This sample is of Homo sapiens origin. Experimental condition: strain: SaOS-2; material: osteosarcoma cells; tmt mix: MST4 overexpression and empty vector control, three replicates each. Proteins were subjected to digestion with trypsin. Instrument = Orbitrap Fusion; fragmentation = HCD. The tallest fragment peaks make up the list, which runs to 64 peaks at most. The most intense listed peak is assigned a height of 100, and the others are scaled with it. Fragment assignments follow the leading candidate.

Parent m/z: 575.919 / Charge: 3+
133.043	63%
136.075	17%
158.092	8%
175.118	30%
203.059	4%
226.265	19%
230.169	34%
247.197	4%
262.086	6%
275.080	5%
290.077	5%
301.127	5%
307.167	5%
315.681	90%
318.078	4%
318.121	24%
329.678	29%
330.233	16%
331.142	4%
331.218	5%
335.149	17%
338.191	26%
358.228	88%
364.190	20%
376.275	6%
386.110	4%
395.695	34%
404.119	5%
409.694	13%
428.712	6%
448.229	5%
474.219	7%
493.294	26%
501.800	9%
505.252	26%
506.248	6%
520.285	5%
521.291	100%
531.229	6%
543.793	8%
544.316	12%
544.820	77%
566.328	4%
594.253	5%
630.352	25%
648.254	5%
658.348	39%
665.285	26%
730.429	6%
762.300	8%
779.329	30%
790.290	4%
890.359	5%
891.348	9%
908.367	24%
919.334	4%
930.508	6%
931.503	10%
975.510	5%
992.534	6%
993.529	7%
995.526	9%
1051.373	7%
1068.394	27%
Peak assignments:
* 175.118 = y1
* 335.149 = y2
* 448.229 = y3
* 505.252 = y4
* 665.285 = y5
* 779.329 = y6
* 908.367 = y7
* 1068.394 = y8
* 358.228 = b1
* 521.291 = b2
* 658.348 = b3
* 329.678 = b3^2+
* 409.694 = b4^2+
* 474.219 = b5^2+
* 531.229 = b6^2+
* 158.092 = y1-NH3
* 318.121 = y2-NH3
* 648.254 = y5-NH3
* 762.300 = y6-NH3
* 890.359 = y7-H2O
* 891.348 = y7-NH3
* 1051.373 = y8-NH3
* 330.233 = a1
* 493.294 = a2
* 630.352 = a3
* 262.086 = int. C[Carbamidomethyl]E-CO
* 275.080 = int. NC[Carbamidomethyl]
* 290.077 = int. C[Carbamidomethyl]E
* 301.127 = int. YH
* 331.142 = int. C[Carbamidomethyl]GI
* 386.110 = int. C[Carbamidomethyl]EN-H2O
* 404.119 = int. C[Carbamidomethyl]EN
* 133.043 = Imm-C(cam)
* 136.075 = Imm-Y
* 230.169 = intact tag
Likeliest peptide: [TMT6plex]-QYHC[Carbamidomethyl]ENC[Carbamidomethyl]GIC[Carbamidomethyl]R (prob. 99%)
Calculated monoisotopic mass: 1724.7384 Da | Explained intensity: 65% | Backbone bonds with an ion: 10 of 10 | Source protein: RING finger and CHY zinc finger domain-containing protein 1 (RCHY1, Q96PM5) | Residues: 99-109 | Protein's organism: Homo sapiens | Precursor neutral mass: 1724.735 Da